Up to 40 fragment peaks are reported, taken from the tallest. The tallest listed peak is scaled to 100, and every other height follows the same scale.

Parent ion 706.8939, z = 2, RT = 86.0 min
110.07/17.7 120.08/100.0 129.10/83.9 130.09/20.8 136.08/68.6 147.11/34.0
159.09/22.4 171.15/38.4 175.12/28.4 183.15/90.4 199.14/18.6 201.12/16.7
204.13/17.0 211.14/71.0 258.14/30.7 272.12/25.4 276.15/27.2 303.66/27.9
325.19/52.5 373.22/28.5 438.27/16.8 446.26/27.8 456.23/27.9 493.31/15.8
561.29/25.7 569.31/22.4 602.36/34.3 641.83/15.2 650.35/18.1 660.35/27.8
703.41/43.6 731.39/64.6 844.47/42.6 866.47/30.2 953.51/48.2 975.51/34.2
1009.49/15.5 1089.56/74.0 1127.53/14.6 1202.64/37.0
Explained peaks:
y1 +K: 147.11
y2 +E: 276.15
y4 +AV: 446.26
y6 +VD: 660.35
y7 +A: 731.39
y8 +L: 844.47
y9 +M: 975.51
y10 +N: 1089.56
y11 +L: 1202.64
y12(2+) +P: 650.35
b2 +LP: 211.14
b4 +LN: 438.27
b5 +M: 569.31
y1-H2O: 129.10
y1-NH3: 130.09
y2-H2O: 258.14
y12-NH3(2+): 641.83
a2: 183.15
int(PLN): 325.19
int(PLNM): 456.23
Possible identities:
1. LPLNMLAVDAVEK	99%
Modifications: none
Calculated mass: 1411.7745 Da
Error: -0.9 ppm
Matched intensity: 56%
Backbone bonds with an ion: 10 of 12
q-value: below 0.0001
From protein: Serine hydrolase (IGS65_004845, A0AAX1JYJ1)
Protein's organism: Streptococcus mutans
Neutral mass: 1411.773 Da
Order not shown by the fragments: V8-D9, A10-V11

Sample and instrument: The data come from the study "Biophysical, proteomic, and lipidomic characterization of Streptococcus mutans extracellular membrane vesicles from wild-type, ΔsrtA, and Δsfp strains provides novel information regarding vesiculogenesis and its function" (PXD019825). The sample derives from Streptococcus mutans serotype C. Sample details: material: cytoplasmic membrane; medium: Terleckyj defined medium; genotype: wild type. Protein digestion was performed with trypsin. Acquisition instrument: Q Exactive HF.